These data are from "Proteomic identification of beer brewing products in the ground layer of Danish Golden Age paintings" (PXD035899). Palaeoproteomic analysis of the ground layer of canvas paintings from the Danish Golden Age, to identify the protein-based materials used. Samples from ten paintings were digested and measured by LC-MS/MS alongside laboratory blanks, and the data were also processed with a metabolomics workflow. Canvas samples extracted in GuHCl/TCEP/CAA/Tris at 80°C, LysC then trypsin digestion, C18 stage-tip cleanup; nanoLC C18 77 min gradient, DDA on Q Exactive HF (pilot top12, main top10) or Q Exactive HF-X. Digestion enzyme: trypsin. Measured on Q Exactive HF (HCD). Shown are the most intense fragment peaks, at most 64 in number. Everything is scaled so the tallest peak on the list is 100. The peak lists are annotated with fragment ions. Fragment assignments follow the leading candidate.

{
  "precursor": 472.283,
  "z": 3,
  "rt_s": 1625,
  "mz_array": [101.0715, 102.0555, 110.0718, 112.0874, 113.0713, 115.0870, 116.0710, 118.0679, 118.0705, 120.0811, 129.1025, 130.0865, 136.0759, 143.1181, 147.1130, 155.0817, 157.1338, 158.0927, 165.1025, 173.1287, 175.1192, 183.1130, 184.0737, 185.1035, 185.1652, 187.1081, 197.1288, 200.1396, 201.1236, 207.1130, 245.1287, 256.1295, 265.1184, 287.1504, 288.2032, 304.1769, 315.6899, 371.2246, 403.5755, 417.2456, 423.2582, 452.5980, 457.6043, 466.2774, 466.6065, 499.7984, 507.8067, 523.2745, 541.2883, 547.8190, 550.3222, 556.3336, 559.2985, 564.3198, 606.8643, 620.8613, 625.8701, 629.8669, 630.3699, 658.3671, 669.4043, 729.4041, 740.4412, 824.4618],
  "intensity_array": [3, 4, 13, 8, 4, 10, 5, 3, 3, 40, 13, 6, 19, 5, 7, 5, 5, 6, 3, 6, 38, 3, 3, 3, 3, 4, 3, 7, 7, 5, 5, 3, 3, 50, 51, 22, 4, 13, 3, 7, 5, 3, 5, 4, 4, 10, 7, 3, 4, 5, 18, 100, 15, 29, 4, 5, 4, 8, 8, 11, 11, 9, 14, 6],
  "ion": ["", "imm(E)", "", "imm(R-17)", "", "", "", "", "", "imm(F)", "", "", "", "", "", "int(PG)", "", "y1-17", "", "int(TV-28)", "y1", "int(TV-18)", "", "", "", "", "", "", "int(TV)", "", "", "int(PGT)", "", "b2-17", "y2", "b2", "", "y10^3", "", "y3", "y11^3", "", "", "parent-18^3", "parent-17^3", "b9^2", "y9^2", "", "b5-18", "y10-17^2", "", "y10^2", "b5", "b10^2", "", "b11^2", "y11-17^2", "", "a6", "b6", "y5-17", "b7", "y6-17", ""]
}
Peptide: FRPGTVALREIR - 0.99
Modified residues: none; Calculated mass: 1413.8205 Da; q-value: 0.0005; Observed mass: 1413.827 Da